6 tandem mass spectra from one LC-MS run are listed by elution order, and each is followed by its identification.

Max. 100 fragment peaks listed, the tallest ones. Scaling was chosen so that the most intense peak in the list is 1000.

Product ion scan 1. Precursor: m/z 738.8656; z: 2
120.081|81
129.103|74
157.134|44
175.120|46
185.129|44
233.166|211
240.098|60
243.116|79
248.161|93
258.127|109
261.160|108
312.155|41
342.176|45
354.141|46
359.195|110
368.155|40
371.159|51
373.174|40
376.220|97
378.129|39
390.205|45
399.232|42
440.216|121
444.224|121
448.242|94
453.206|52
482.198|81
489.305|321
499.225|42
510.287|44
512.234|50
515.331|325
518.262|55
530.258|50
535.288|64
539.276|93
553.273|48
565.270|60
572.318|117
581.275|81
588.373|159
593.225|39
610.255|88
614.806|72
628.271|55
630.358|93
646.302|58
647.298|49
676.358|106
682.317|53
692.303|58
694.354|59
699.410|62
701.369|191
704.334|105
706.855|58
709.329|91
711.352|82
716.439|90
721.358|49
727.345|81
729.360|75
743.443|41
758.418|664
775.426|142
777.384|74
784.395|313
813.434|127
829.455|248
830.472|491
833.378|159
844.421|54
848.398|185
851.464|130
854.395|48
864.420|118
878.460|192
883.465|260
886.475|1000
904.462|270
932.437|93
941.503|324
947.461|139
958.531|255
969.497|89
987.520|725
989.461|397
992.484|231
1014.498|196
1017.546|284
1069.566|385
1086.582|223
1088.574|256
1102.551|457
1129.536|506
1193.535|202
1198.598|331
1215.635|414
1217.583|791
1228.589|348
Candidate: AIVDMVM[+15.9949]EKPDGR
Chance of being right: 90%
Other contenders: none close
Peak assignments:
a2	157.134
y1	175.120
b2	185.129
y6-H2O^2	342.176
b4	399.232
y4	444.224
b5	530.258
y5	572.318
y12-H2O^2	694.354
y6	701.369
y7-CH4SO	784.395
y7	848.398
y8-CH4SO	883.465
y8	947.461
y10-CH4SO	1129.536
y10	1193.535
Likely interfering peptide: SNGQALEVEVTAEK/2 at m/z 737.87, with y4 448.242, y6 676.358, y7 775.426, y8 904.462, y9 1017.546

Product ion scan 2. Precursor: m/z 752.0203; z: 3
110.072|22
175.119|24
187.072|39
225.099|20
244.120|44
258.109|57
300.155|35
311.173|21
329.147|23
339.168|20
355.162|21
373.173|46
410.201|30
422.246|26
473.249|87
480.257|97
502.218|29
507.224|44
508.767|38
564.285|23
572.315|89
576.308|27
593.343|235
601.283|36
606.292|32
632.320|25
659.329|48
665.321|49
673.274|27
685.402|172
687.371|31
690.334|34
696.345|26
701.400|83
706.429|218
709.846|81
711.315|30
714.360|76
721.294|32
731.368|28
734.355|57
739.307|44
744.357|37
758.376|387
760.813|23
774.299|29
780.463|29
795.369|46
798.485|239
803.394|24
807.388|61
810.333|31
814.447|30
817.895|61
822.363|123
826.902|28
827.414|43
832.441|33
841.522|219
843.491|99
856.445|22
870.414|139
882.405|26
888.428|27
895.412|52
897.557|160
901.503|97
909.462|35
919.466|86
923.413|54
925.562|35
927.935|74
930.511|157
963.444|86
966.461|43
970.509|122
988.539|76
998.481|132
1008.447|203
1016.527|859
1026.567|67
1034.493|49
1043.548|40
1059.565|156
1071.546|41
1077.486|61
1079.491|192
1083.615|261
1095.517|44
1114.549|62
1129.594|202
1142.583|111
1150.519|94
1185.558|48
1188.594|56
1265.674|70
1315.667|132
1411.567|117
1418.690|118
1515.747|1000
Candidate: ADAAADSHPTEEESHLISAFR
Chance of being right: 99%
Other contenders: none close
Peak assignments:
imm(H)	110.072
y1	175.119
b2	187.072
b3	258.109
b4	329.147
y7^2	422.246
y4	480.257
y5-NH3	576.308
y5	593.343
y11^2	659.329
y6	706.429
y12^2	709.846
b8-H2O	721.294
b8	739.307
y13^2	758.376
y14-H2O^2	817.895
b16-H2O^2	822.363
y14^2	826.902
y7	843.491
y15^2	870.414
y16^2	927.935
y8	930.511
y17^2	963.444
y19^2	1034.493
y9	1059.565
y10	1188.594
b14	1411.567
y12	1418.690
y13	1515.747

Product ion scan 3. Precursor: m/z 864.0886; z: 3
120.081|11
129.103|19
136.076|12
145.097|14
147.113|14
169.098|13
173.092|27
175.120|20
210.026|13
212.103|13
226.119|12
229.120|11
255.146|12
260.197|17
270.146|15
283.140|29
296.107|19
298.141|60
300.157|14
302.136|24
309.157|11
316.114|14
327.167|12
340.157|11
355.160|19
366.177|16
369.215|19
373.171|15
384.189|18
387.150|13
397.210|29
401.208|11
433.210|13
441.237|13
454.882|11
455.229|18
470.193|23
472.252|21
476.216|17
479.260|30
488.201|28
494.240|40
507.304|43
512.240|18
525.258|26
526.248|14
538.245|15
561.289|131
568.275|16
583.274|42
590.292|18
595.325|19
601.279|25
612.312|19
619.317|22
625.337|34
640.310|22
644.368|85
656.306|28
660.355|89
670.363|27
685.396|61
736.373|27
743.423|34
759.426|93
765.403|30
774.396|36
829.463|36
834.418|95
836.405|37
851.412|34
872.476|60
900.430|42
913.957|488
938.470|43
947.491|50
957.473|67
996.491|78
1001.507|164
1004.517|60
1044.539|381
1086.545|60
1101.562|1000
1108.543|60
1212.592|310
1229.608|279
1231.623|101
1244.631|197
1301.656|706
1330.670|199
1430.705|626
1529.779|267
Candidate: TAEADLYPAEVEGGSVEEVHGFRK
Chance of being right: 99%
Other contenders: none close
Peak assignments:
imm(F)	120.081
y1-H2O	129.103
imm(Y)	136.076
a2	145.097
y1	147.113
int(PA)	169.098
b2	173.092
int(DL)	229.120
int(PAE)	298.141
int(ADL)	300.157
b3	302.136
int(EAD)	316.114
b4-H2O	355.160
int(EVH)	366.177
b4	373.171
int(AEAD)	387.150
int(PAEV)	397.210
b5-H2O	470.193
b5	488.201
y4	507.304
int(PAEVE)	526.248
b6-H2O	583.274
b6	601.279
y5	644.368
y6	743.423
y14^2	765.403
y7	872.476
y17^2	913.957
y8	1001.507
y11	1244.631
y12	1301.656
y13	1430.705
y14	1529.779

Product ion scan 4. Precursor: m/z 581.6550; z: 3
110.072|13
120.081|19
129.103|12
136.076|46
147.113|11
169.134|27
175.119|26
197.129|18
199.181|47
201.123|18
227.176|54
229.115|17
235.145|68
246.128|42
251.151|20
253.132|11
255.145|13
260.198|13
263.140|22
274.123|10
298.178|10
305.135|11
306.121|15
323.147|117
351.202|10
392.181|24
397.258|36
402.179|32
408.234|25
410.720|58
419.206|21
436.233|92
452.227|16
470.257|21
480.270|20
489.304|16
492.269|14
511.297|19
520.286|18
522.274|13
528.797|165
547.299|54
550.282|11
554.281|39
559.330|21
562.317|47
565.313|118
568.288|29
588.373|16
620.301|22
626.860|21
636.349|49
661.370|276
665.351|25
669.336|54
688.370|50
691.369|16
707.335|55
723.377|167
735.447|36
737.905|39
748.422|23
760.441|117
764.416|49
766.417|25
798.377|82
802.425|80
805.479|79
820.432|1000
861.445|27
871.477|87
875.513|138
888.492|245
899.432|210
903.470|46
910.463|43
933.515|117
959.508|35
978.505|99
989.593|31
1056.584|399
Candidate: YVEVPVPSHFVTLQK
Chance of being right: 98%
Other contenders: none close
Peak assignments:
imm(H)	110.072
imm(F)	120.081
y1-H2O	129.103
imm(Y)	136.076
y1	147.113
a2	235.145
b2	263.140
b3	392.181
y8^2	480.270
y4	489.304
y9-NH3^2	520.286
y9^2	528.797
y5	588.373
y11^2	626.860
y6	735.447
b7-H2O	766.417
y9	1056.584
Likely interfering peptide: LLIPSALGYGR/2 at m/z 580.35, with y1 175.119, b2 227.176, y4 452.227, y5 565.313, y6 636.349, y7 723.377, y8 820.432, y9 933.515

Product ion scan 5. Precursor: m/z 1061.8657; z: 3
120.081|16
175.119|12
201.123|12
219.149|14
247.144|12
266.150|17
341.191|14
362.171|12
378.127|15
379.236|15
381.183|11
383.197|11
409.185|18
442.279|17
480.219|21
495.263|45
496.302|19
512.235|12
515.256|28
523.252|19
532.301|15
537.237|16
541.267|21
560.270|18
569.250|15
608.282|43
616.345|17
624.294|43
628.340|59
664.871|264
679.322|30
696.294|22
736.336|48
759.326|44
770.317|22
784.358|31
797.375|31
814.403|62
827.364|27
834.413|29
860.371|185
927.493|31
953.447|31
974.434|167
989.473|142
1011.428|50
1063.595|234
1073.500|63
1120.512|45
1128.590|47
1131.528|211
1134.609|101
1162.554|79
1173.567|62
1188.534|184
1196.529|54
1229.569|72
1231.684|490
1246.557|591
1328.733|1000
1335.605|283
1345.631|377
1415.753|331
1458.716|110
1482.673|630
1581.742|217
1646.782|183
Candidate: EAAHAQAGPGVEELSSSFSPPAPEVLEHALR
Chance of being right: 90%
Other contenders: none close
Peak assignments:
imm(F)	120.081
y1	175.119
int(LS)	201.123
int(PPA)	266.150
b4	409.185
b5	480.219
y4	496.302
int(PGVEE)	512.235
y9^2	532.301
b6	608.282
y11^2	616.345
b13^2	624.294
y12^2	664.871
b7	679.322
b8	736.336
b11	989.473
y9	1063.595
y10	1134.609
b13-H2O	1229.569
y11	1231.684
y12	1328.733
y13	1415.753
Likely interfering peptide: VFDDSDGSC[+57.0215]SAQASLTSLVDASLTEDSSHGK/3 at m/z 1062.81, with b2 247.144, b3 362.171, y5 515.256, y7 759.326, y8 860.371, y11 1131.528, y12 1246.557, y13 1345.631, y14 1458.716, y16 1646.782

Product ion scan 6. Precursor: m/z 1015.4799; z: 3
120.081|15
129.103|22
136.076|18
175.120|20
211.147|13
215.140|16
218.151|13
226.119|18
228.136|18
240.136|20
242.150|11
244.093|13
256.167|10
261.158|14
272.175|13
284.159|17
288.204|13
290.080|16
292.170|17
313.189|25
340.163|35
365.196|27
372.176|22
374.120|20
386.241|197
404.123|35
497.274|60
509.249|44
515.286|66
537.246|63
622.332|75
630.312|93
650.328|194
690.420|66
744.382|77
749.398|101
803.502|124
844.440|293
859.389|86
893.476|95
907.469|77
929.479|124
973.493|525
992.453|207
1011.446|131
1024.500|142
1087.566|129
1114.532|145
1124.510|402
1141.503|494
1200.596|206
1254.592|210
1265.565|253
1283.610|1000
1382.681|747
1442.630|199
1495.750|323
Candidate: KYPNQYESMISTLC[+57.0215]ENLETLDEPAAK
Chance of being right: 90%
Other contenders: none close
Peak assignments:
y1-H2O	129.103
imm(Y)	136.076
y2	218.151
int(PAA)	240.136
b2	292.170
int(PNQ)	340.163
y4	386.241
int(C[+57.0215]EN)	404.123
y5-H2O	497.274
y5	515.286
y6	630.312
y8	844.440
y9	973.493
b8-H2O	992.453
b9	1141.503
y11	1200.596
b10	1254.592
b21^2	1265.565

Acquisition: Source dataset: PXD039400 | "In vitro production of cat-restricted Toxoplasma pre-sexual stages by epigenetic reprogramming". Species in the dataset: Homo sapiens and Toxoplasma gondii RH. Recorded for this sample: strain: RH AP2XII-1 mAID / AP2XI-2 mAID; material: infected human foreskin fibroblast cells; genotype: AP2XII-1 and AP2XI-2 conditional double knockdown (auxin-inducible degron); treatment: indole-3-acetic acid (AP2 depletion); time: 48 h; medium: DMEM with 10% fetal bovine serum. Digest: trypsin. The measurements were made on Q Exactive HF.